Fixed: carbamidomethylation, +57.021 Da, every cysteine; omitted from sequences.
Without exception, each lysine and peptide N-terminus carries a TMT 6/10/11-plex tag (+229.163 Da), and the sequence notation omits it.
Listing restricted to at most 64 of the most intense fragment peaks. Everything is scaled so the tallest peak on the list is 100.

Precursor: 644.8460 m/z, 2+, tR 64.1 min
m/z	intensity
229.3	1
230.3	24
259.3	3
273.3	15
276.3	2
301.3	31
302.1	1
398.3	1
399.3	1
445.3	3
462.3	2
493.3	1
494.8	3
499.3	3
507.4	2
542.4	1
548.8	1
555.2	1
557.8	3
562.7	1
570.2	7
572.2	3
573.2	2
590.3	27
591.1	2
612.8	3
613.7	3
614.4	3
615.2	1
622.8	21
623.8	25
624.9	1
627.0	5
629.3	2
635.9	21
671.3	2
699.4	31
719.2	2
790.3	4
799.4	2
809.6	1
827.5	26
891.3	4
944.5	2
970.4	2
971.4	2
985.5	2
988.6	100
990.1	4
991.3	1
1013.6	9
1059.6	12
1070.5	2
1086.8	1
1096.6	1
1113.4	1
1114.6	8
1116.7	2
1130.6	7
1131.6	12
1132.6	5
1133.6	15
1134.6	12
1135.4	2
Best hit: APTAEQWTR
Match confidence: 0.99
Modified residues: only the fixed ones; Precursor mass error: +0.0 ppm; Intensity explained: 61%; Backbone bonds with an ion: 8 of 8; Protein match: Nucleolar 27S pre-rRNA processing Urb2/Npa2 C-terminal domain-containing protein (PAPYR_2978, A0ABQ8USQ2); Position in protein: 989-997; Taxon: Paratrimastix pyriformis
Peak labels: y2 (276.3); y3 (462.3); y4 (590.3); y6 (790.3); y7 (891.3); y8 (988.6); y8²⁺ (494.8); b1 (301.3); b3 (499.3); b4 (570.2); b5 (699.4); b6 (827.5); b7 (1013.6); b8 (1114.6); y2-NH3 (259.3); y3-NH3 (445.3); y4-H2O (572.2); a1 (273.3); a5 (671.3); a7 (985.5); precursor-H2O²⁺ (635.9); y4 iso1 (591.1)

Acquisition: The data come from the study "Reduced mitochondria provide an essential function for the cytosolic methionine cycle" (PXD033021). The sample comes from Paratrimastix pyriformis. Experimental condition: material: cells; tmt channels: differential centrifugation subcellular fractions (LOPIT). Digestion: trypsin. How were the spectra acquired? On Orbitrap Fusion, using CID. Fragments were measured at unit resolution, so match them within 0.5 m/z.